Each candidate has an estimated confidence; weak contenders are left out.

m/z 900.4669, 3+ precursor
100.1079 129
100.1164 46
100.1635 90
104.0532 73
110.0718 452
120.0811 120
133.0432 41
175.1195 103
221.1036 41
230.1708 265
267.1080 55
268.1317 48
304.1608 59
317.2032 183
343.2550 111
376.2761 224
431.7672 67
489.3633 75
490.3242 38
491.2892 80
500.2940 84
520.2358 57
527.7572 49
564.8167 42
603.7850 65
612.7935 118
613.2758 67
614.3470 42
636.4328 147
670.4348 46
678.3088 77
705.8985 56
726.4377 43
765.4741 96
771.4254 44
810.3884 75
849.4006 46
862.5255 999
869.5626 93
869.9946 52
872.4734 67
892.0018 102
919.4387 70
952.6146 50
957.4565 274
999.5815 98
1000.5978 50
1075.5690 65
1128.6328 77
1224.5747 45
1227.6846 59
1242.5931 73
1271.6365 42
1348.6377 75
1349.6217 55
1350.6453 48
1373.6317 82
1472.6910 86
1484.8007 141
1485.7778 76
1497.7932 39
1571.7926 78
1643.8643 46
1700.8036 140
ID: [TMT6plex]-LFC[Carbamidomethyl]C[Carbamidomethyl]FPSTMVVEHPEFLK[TMT6plex] [firm]
Mods: a TMT 6/10/11-plex tag on the N-terminus, carbamidomethylation on C3, carbamidomethylation on C4 and a TMT 6/10/11-plex tag on K18; Molecular formula: C119[13C]8H193N25[15N]2O31S3; Theoretical neutral mass: 2698.3727 Da; Mass error: +2.3 ppm; From protein: Gelsolin (Gsn, A0A8I5ZZX4); Protein's organism: Rattus norvegicus; Precursor neutral mass: 2698.379 Da; Order not shown by the fragments: P6-T8
Peaks accounted for: 862.5255 y5; 110.0718 immonium H; 957.4565 b5; 230.1708 intact tag; 376.2761 y1; 636.4328 y3; 1700.8036 b12; 120.0811 immonium F; 343.2550 b1; 999.5815 y6; 765.4741 y4; 1472.6910 b10; 500.2940 y6²⁺; 1373.6317 b9; 491.2892 y6-H2O²⁺; 1571.7926 b11; 1128.6328 y7; 489.3633 y2; 810.3884 b4; 1242.5931 b8; 104.0532 immonium M; 919.4387 b13²⁺; 431.7672 y5²⁺; 1227.6846 y8; 267.1080 internal-EH; 1224.5747 b8-H2O; 771.4254 y11-NH3²⁺; 564.8167 y7²⁺; 614.3470 y8²⁺; 133.0432 immonium C(cam); 490.3242 b2

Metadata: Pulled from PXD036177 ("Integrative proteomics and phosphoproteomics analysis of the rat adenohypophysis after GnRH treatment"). Material from Rattus norvegicus was analysed. The proteins were cleaved with trypsin. The spectra come from Q Exactive HF, and fragmentation was by HCD.